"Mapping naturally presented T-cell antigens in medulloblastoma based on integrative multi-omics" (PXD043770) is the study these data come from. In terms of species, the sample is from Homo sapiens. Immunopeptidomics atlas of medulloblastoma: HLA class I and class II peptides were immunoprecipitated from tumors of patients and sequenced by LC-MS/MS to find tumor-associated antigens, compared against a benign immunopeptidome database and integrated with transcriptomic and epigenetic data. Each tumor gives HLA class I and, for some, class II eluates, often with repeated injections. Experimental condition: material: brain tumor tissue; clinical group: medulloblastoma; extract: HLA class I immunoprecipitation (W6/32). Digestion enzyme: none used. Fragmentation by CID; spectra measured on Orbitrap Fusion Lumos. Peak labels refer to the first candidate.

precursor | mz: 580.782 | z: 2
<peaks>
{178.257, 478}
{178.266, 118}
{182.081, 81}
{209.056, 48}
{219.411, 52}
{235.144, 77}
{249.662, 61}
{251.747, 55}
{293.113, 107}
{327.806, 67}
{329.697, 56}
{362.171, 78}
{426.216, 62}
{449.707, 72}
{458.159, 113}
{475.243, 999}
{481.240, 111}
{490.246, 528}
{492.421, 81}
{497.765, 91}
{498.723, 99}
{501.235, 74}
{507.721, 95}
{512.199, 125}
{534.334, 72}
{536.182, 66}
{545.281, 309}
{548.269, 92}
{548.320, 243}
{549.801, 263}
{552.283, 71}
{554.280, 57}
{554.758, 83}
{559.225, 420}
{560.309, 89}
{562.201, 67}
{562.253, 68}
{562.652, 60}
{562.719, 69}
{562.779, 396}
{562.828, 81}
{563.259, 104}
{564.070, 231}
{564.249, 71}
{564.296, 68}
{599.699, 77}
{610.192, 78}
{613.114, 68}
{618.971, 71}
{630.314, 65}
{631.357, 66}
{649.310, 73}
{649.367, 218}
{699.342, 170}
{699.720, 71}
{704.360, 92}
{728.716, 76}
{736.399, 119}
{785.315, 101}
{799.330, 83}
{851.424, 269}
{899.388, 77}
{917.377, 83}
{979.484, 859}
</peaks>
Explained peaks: b9 979.48, b9 2+ 490.25, b8 851.42, b5 548.32, b6 649.37, y4 512.20, b7 736.40, b9-H2O 2+ 481.24, y2-NH3 293.11, y1 182.08, b6-H2O 631.36, b8 2+ 426.22
Leading candidate: HPLSLTSDQY, probability 99%
Modified residues: none
Chemical formula: C51H77N13O18
Explained intensity: 30%
Cleavages seen: 5 of 9
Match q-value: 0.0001
Protein match: Interferon regulatory factor 3 (IRF3, Q14653)
Measured neutral mass: 1159.549 Da
Order not shown by the fragments: H1-L5